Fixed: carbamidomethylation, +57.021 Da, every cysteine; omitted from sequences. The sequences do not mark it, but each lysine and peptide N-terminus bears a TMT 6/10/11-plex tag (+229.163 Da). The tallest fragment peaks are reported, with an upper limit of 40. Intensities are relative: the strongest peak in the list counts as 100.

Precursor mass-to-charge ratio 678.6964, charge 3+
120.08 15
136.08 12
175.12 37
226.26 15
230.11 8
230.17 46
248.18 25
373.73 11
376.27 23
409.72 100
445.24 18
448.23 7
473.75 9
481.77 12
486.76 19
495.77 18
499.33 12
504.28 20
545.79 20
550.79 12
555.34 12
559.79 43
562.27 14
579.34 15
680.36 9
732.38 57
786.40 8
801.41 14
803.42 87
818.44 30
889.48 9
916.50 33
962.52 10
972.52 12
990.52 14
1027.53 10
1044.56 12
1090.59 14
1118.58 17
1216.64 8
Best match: RSVMDATQIAGLNCLR (99%)
Modified residues: only the fixed ones; Calculated monoisotopic mass: 2033.0713 Da; Bonds covered: 10 of 15; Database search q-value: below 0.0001; Source protein: Heat shock 70 kDa protein 4 (HSPA4, P34932); Protein positions: 154-169; Organism: Homo sapiens; Residues the ladder does not order: R1-D5, C14-L15
Annotated peaks: 175.12: y1 | 448.23: y3 | 562.27: y4 | 732.38: y6 | 803.42: y7 | 916.50: y8 | 1044.56: y9 | 1216.64: y11 | 818.44: b5 | 409.72: b5++ | 889.48: b6 | 445.24: b6++ | 990.52: b7 | 495.77: b7++ | 1118.58: b8 | 559.79: b8++ | 680.36: b11++ | 1027.53: y9-NH3 | 801.41: b5-NH3 | 972.52: b7-H2O | 486.76: b7-H2O++ | 550.79: b8-H2O++ | 962.52: a7 | 1090.59: a8 | 230.11: int(TQ) | 230.17: whole tag

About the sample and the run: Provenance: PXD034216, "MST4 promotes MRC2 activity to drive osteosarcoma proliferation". The sample was obtained from Homo sapiens. Sample conditions: strain: SaOS-2; material: osteosarcoma cells; tmt mix: MST4 overexpression and empty vector control, three replicates each. The sample was digested using trypsin. The instrument in this experiment was Orbitrap Fusion; ions were fragmented by HCD.